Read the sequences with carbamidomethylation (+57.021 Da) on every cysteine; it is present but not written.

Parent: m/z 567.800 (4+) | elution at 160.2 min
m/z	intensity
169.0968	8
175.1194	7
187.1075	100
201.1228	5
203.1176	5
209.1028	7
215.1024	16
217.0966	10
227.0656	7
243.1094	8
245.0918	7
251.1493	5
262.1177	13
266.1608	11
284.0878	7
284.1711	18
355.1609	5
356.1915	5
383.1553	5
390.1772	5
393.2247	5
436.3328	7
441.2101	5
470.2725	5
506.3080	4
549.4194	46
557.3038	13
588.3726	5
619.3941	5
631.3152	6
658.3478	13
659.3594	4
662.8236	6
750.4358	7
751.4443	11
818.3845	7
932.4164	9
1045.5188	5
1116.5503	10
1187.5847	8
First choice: DVFNQLLIHAALNCTSSVHK selected as M+1 - highly likely
Mods: only the fixed ones; Molecular formula: C99H159N29O30S; Calculated monoisotopic mass: 2266.1528 Da; Protein: Tetratricopeptide repeat protein 38 (TTC38, Q5R3I4); Observed mass: 2267.171 Da (M+1 peak)
Peak assignments: 187.1075 is a2+ | 209.1028 is internal HA | 215.1024 is b2+ | 243.1094 is internal NQ | 251.1493 is internal IH | 262.1177 is internal FN | 266.1608 is y2-H2O+ | 284.1711 is y2+ | 356.1915 is internal NQL | 390.1772 is internal FNQ | 393.2247 is internal IHAA | 470.2725 is y4+ | 557.3038 is y5+ | 658.3478 is y6+ | 662.8236 is y12++ | 818.3845 is y7+ | 932.4164 is y8+ | 1045.5188 is y9+ | 1116.5503 is y10+ | 1187.5847 is y11+

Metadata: The biological source of the sample is Homo sapiens. Recorded for this sample: material: colon mucosa biopsy (sigmoid); clinical group: ulcerative colitis (non-inflamed tissue); method: nanoLC C18, Q Exactive Plus, positive DDA, label-free. The peptides result from digestion with trypsin. Fragmentation = HCD.